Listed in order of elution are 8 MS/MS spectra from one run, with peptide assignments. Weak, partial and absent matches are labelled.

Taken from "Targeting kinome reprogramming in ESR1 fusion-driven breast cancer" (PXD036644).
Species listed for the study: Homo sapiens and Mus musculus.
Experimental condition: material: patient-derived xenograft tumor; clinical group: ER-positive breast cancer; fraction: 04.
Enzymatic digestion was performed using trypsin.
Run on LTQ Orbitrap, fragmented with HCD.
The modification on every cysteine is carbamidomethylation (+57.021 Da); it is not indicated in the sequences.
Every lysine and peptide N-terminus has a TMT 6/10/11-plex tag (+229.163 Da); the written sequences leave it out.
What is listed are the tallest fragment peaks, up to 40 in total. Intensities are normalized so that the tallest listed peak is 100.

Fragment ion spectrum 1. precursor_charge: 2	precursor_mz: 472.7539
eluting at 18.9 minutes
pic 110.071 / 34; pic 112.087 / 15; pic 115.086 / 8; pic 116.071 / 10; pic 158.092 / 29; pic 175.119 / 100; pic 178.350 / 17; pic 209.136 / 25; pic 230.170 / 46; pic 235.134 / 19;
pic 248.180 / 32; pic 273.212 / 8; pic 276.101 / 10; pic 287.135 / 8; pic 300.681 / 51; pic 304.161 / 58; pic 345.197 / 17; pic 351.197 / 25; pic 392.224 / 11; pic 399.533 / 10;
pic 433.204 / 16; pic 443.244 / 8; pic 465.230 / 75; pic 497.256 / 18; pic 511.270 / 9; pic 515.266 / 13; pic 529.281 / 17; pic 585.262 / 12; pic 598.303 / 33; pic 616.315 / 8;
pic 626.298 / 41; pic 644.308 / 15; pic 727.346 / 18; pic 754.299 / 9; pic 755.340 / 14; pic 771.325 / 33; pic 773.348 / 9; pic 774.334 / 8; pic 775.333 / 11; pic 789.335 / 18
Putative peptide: unknown

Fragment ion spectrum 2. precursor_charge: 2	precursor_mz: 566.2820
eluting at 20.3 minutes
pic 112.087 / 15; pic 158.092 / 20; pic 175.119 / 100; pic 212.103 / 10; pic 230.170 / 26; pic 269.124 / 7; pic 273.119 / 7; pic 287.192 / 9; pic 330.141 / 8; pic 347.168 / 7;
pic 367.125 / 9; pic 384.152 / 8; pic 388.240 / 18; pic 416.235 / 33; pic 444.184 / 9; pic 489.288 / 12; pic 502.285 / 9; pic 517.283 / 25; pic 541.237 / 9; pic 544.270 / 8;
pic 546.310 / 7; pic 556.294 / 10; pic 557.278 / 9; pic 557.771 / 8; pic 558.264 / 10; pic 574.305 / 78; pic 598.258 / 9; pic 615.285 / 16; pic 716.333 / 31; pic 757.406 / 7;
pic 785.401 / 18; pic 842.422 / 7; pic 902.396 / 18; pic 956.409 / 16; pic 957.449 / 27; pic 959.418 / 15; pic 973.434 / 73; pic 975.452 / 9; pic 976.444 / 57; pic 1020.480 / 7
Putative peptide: GEPNTGGDR [toss-up, 60%] / something unlisted [toss-up, 40%]
Explained peaks:
m/z 175.119: y1
m/z 347.168: y3
m/z 716.333: y7
m/z 287.192: b1
m/z 416.235: b2
m/z 785.401: b6
m/z 842.422: b7
m/z 957.449: b8
m/z 158.092: y1-NH3
m/z 273.119: y2-NH3
m/z 330.141: y3-NH3
m/z 388.240: a2
m/z 757.406: a6
m/z 557.278: parent-H2O++
m/z 557.771: parent-NH3++
m/z 112.087: R-NH3 immonium
m/z 230.170: intact tag

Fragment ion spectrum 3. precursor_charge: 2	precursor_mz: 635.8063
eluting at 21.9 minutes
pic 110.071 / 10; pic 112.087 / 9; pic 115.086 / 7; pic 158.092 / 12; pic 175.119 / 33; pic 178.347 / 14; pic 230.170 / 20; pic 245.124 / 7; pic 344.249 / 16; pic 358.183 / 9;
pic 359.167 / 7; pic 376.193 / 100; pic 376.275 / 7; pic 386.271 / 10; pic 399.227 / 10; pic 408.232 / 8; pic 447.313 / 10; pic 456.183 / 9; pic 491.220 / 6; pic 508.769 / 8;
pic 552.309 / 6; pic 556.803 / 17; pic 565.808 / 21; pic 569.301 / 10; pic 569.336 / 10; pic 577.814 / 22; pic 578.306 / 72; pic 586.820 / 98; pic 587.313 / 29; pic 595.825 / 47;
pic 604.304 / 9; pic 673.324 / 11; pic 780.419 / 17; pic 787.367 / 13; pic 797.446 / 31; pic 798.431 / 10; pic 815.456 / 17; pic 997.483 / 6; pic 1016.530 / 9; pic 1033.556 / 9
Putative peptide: unknown

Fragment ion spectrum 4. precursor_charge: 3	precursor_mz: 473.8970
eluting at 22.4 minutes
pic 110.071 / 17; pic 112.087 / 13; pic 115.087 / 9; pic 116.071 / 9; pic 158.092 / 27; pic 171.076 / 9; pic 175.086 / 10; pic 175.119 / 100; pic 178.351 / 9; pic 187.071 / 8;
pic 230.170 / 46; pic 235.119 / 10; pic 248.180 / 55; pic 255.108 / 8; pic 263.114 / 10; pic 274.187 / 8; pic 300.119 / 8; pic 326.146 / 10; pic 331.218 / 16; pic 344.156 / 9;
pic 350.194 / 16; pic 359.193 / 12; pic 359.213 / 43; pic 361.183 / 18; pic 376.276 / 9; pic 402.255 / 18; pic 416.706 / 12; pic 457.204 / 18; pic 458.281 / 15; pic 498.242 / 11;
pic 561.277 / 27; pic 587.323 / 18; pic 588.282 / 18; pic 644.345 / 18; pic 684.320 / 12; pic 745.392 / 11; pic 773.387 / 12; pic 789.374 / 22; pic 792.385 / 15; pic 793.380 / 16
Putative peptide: unknown

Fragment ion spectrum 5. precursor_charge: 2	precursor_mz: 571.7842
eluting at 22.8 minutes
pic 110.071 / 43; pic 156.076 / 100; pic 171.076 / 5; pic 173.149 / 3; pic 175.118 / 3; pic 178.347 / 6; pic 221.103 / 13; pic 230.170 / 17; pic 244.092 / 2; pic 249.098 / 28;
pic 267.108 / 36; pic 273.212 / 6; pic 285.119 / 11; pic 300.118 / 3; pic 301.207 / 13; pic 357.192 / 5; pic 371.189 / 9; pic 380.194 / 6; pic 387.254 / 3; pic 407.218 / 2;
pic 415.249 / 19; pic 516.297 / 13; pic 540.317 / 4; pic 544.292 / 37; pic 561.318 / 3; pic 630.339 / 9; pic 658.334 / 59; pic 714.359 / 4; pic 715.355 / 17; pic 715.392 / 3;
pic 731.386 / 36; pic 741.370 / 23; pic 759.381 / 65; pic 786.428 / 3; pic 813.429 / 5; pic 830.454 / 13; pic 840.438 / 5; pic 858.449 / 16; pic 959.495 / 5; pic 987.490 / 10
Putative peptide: not identified

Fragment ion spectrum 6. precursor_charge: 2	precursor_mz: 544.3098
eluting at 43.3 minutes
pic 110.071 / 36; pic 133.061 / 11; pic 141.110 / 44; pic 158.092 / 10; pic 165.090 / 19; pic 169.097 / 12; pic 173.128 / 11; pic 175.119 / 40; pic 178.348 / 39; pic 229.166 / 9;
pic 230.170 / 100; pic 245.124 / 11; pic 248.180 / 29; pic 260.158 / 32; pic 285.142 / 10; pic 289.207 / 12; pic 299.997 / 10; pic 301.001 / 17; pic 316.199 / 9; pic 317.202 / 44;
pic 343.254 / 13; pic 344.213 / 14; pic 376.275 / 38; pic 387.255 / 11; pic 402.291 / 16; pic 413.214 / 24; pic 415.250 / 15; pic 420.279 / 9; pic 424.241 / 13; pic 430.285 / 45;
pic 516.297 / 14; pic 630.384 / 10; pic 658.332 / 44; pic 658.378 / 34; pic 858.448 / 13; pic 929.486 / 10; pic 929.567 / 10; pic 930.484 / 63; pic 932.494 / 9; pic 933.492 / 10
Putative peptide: SIPMPASR [likely, 70%] / something unlisted [long shot, 30%]
Explained peaks:
m/z 175.119: y1
m/z 658.332: y6
m/z 317.202: b1
m/z 430.285: b2
m/z 658.378: b4
m/z 158.092: y1-NH3
m/z 245.124: y2-NH3
m/z 413.214: y4-NH3
m/z 289.207: a1
m/z 402.291: a2
m/z 630.384: a4
m/z 230.170: intact tag

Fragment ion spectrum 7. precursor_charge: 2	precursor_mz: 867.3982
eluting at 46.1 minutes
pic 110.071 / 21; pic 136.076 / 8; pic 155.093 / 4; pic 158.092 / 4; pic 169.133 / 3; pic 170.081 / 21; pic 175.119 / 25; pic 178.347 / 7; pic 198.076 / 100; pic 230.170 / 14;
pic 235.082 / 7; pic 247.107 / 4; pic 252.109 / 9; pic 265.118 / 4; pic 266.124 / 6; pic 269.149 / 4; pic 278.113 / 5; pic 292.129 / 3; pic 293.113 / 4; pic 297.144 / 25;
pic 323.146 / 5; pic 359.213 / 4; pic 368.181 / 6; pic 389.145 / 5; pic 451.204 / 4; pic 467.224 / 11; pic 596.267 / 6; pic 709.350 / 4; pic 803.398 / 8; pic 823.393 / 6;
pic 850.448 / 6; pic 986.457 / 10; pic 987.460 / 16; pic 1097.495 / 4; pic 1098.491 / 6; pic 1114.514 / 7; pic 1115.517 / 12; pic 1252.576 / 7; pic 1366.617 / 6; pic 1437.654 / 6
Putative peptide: unassigned

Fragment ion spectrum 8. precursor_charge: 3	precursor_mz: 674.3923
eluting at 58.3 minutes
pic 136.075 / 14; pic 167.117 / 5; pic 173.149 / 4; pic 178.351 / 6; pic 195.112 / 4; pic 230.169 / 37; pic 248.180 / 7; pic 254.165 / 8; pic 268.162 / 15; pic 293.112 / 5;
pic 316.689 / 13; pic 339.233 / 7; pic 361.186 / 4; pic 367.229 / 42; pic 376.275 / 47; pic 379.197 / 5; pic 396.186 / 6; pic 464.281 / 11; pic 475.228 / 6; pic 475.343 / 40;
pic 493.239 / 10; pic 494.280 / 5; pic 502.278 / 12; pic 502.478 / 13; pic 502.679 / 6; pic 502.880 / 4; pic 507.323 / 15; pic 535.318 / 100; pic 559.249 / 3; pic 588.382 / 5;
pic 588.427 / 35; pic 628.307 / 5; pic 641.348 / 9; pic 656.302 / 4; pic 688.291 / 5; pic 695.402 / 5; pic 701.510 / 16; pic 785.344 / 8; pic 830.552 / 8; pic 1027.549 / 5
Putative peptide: unassigned
Some peaks fit a peptide that may have been co-isolated: HPAPPPSNYEILVK, charge 3, m/z 674.06; its peaks: y1 376.275, b2 464.281, y2 475.343, b3 535.318, y3 588.427, y4 701.510, y5 830.552, b8 1027.549